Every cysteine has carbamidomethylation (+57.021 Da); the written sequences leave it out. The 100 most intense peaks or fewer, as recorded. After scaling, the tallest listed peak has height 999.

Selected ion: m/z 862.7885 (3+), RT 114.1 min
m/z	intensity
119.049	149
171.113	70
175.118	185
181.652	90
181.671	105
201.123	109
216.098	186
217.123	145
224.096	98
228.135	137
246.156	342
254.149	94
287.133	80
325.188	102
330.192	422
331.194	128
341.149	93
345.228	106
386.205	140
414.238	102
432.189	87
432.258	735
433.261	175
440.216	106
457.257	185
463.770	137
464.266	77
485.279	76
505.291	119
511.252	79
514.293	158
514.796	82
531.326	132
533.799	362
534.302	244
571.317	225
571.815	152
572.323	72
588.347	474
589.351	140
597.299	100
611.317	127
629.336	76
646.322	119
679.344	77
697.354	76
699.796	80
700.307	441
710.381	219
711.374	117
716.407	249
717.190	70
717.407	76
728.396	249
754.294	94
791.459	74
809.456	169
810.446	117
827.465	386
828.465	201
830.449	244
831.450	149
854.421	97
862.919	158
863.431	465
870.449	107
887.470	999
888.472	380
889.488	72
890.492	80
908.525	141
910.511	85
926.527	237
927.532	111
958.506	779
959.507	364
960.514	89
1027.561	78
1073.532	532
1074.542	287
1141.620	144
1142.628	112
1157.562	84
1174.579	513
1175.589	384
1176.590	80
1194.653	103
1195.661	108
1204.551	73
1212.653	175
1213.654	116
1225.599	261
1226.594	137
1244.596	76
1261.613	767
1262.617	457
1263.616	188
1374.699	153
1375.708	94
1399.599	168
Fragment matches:
175.118 y1 +R
246.156 y2 +A
345.228 y3 +V
432.258 y4 +S
531.326 y5 +V
588.347 y6 +G
716.407 y7 +Q
830.449 y8 +N
887.470 y9 +G
958.506 y10 +A
1073.532 y11 +D
1174.579 y12 +T
1261.613 y13 +S
1374.699 y14 +L
171.113 b2 +IG
728.396 b8
827.465 b9 +V
926.527 b10 +V
1141.620 b13 +TGG
1212.653 b14 +A
514.293 y5-NH3
571.317 y6-NH3
870.449 y9-NH3
1157.562 y12-NH3
1244.596 y13-NH3
679.344 y14-NH3++
254.149 b3-H2O
325.188 b4-H2O
440.216 b5-NH3
511.252 b6-NH3
611.317 b7-H2O
710.381 b8-H2O
711.374 b8-NH3
809.456 b9-H2O
810.446 b9-NH3
908.525 b10-H2O
1194.653 b14-H2O
201.123 TV internal
216.098 TGG internal
287.133 TAN internal
386.205 NATV internal
433.261 y4 iso1
572.323 y6-NH3 iso1
589.351 y6 iso1
717.407 y7 iso1
828.465 b9 iso1
831.450 y8 iso1
888.472 y9 iso1
927.532 b10 iso1
959.507 y10 iso1
960.514 y10 iso2
1074.542 y11 iso1
1142.628 b13 iso1
1175.589 y12 iso1
1176.590 y12 iso2
1195.661 b14-H2O iso1
1213.654 b14 iso1
1262.617 y13 iso1
1263.616 y13 iso2
1375.708 y14 iso1
Call: IGTANATVVVTGGALSTDAGNQGVSVAR - near certain
Formula: C107H184N34O40
Calculated mass: 2585.3409 Da
Explained intensity: 70%
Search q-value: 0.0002
Protein: Copper transporter MctB (mctB, P9WJ83)
Location: 203-230
Taxon: Mycobacterium tuberculosis
Residues whose order the peaks leave open: I1-G2, T3-V8, T11-G13

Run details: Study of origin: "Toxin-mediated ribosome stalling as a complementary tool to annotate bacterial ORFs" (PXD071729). The sample was sourced from Mycobacterium tuberculosis H37Rv. The proteins were cleaved with trypsin. The mass spectrometer was Orbitrap Eclipse.